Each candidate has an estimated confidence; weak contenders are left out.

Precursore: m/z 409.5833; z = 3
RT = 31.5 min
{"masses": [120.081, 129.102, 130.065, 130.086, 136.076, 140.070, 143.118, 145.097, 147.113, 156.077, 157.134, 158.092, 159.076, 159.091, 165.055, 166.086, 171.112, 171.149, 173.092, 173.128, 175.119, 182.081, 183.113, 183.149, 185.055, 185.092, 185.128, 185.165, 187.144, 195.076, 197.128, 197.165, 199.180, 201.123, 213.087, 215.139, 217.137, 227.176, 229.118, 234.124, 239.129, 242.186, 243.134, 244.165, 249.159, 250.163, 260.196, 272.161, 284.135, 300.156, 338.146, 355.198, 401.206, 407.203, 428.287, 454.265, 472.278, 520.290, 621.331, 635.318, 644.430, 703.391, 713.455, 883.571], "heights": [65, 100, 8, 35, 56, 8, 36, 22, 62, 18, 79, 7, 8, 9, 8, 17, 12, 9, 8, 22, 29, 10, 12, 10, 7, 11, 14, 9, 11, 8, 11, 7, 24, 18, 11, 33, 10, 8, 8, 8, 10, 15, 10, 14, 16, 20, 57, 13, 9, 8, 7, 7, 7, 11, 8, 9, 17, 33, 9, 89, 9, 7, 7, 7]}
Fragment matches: 129.102 y1-H2O, 147.113 y1, 260.196 y2, 130.086 y1-NH3, 215.139 a2, 472.278 y4, 242.186 y2-H2O, 243.134 b2, 454.265 y4-H2O, 713.455 y6, 401.206 b4
Candidate: IETGLLKPDLK
Certainty: 0.99
Mods: none; Elemental formula: C56H99N13O17; Error: -0.1 ppm; Matched intensity: 28%; Residues whose order the peaks leave open: I1-E2, T3-G4, L6-K7, P8-D9

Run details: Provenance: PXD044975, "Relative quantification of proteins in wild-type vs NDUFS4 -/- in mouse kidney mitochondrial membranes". The specimen is from Mus musculus. The sample: material: kidney mitochondrial membranes; genotype: Ndufs4 knockout (-/-); health: Leigh syndrome model; time: age 4-5 weeks. The proteins underwent trypsin digestion. Precursors were fragmented using HCD; instrument: Q Exactive HF.